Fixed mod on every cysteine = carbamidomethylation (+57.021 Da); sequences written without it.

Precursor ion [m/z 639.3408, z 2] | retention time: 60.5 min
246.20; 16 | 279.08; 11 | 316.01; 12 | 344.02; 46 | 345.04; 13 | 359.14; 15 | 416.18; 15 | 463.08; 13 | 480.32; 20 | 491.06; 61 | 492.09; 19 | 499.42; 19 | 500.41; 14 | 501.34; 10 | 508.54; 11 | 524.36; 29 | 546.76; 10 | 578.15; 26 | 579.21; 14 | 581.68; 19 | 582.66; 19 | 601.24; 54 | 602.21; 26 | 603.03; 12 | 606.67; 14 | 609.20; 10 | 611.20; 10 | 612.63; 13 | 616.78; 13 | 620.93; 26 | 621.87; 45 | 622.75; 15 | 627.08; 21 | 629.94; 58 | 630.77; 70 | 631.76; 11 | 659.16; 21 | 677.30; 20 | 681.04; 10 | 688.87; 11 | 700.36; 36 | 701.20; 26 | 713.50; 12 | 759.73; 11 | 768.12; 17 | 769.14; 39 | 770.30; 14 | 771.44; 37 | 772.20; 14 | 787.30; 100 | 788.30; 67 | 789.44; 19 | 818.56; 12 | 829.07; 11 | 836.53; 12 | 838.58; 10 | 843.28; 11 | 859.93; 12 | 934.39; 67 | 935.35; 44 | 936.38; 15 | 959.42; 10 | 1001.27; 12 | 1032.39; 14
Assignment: DDLFSVNAGIVK [very high]
Molecular formula: C57H92N14O19 | Calculated mass: 1276.6663 Da | Precursor error: +0.6 ppm | Matched intensity: 48% | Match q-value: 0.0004 | Measured neutral mass: 1276.667 Da
Fragment matches: 246.20 (y2), 316.01 (a3), 344.02 (b3), 359.14 (y3), 416.18 (y4), 463.08 (a4), 491.06 (b4), 492.09 (b4 iso1), 524.36 (y10²⁺), 578.15 (b5), 581.68 (y11²⁺), 601.24 (y6), 602.21 (y6 iso1), 629.94 (parent-H2O²⁺), 659.16 (b6-H2O), 677.30 (b6), 700.36 (y7), 787.30 (y8), 934.39 (y9), 935.35 (y9 iso1), 1032.39 (b10)

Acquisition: Digestion was done with trypsin. Fragmentation: CID. The fragment scans are low resolution (about ±0.5 m/z).